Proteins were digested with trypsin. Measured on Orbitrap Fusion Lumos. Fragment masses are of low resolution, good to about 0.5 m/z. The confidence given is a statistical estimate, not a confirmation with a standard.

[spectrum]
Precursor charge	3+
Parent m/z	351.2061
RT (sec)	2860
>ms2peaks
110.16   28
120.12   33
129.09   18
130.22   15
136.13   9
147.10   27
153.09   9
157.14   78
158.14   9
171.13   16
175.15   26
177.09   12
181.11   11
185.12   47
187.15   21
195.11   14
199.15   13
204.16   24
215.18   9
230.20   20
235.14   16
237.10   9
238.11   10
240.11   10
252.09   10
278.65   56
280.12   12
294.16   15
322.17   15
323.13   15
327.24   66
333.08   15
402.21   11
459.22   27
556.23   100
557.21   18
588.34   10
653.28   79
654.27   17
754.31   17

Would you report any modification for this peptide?
Negative.

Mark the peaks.
H immonium: 110.16
F immonium: 120.12
a2: 157.14
y1: 175.15
b2: 185.12
y3^2: 230.20
y4^2: 278.65
y2: 322.17
y5^2: 327.24
y3: 459.22
y4: 556.23
y4+i: 557.21
y5: 653.28
y5+i: 654.27
y6: 754.31

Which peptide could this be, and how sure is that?
- IALTPPHFR - 0.99

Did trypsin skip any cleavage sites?
It has none.

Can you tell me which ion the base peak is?
Peak at m/z 556.23, assigned y4: the last 4 residues (PHFR), charge 1+.

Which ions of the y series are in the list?
y1, y2, y3, y4, y5 and y6.

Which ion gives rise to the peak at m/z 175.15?
The peak at m/z 175.15 is the ion y1, which here means the last residue (R), charge 1+.